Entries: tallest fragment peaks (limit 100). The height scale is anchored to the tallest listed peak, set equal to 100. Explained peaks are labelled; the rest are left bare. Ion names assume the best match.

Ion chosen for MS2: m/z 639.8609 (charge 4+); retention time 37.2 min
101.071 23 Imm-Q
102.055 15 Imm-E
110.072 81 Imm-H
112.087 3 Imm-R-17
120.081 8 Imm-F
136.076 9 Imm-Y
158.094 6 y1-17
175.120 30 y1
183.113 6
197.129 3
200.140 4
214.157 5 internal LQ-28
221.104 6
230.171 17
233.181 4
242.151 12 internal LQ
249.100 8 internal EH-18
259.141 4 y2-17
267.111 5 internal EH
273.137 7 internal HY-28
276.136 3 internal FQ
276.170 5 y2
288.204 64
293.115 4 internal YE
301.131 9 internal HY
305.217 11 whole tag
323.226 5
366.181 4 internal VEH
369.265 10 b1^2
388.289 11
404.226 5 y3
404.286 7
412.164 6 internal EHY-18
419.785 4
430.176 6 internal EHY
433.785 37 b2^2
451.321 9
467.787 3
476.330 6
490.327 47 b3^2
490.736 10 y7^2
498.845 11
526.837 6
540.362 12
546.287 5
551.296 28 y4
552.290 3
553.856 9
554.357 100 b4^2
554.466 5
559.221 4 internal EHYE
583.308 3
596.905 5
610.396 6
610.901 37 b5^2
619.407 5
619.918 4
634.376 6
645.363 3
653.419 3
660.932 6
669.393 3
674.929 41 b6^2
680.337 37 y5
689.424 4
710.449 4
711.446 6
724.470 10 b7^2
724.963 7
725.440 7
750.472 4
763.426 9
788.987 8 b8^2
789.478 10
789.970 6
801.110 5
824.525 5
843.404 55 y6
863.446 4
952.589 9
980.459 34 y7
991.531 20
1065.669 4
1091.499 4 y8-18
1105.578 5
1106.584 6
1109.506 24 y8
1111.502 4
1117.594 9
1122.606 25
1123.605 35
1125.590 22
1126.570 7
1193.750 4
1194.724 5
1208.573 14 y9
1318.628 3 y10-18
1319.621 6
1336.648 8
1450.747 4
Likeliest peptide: (tmtpro)-K(tmtpro)ELQIQVEHYEFQTR, probability 99%
Modified residues: a TMTpro tag on the N-terminus and a TMTpro tag on K1
Elemental formula: C103[13C]14H184N26[15N]4O33
Precursor mass error: +5.9 ppm
Intensity explained: 61%
Cleavages seen: 14 of 14
Residues whose order the peaks leave open: none

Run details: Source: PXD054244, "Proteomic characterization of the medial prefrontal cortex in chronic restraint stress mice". The sample was sourced from Mus musculus. The sample: material: medial prefrontal cortex. Digested with trypsin. Instrument for these spectra: Orbitrap Fusion Lumos.